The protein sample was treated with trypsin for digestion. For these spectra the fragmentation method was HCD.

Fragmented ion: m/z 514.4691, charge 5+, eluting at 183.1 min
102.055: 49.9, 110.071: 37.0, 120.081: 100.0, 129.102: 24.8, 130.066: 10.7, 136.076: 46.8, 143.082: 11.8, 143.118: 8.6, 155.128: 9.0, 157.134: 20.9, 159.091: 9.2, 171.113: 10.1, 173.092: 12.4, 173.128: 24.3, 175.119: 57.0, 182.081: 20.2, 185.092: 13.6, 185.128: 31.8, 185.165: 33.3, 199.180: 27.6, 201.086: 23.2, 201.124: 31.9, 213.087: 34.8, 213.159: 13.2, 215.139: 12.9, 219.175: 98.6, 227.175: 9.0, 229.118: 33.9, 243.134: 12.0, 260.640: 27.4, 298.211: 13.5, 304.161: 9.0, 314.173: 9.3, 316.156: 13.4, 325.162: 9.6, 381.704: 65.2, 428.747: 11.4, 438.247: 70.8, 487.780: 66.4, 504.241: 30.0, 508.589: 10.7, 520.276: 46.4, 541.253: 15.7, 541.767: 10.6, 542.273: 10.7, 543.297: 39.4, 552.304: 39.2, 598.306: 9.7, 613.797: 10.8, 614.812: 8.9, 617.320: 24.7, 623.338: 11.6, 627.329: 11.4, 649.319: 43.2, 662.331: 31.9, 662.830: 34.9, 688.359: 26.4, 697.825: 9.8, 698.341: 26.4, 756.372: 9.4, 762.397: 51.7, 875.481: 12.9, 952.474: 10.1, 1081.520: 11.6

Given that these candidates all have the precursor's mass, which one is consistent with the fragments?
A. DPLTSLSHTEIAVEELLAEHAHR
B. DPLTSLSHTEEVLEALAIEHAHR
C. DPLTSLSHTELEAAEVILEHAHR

Pick C, DPLTSLSHTELEAAEVILEHAHR.

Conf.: confident
Annotated peaks: y7(2+) (438.25); y8(2+) (487.78); y6(2+) (381.70); y1 (175.12); y6 (762.40); imm(E) (102.06); y4 (520.28); y5 (649.32); y9-18(2+) (543.30); y9(2+) (552.30); imm(H) (110.07); b12(2+) M+1 (662.83); b2 (213.09); EV internal (229.12); VI-28 internal (185.17); b12(2+) (662.33); SL internal (201.12); IL-28 internal (199.18); y4(2+) (260.64); SL-28 internal (173.13); EA internal (201.09); b10(2+) (541.25); a2 (185.09); y5-18(2+) (316.16); VI internal (213.16); LT internal (215.14); y7 (875.48); EA-28 internal (173.09); EL internal (243.13); AA internal (143.08); y11(2+) (623.34); b10 (1081.52); b6 (627.33); b9 (952.47); y5(2+) (325.16); LEA internal (314.17); IL internal (227.18)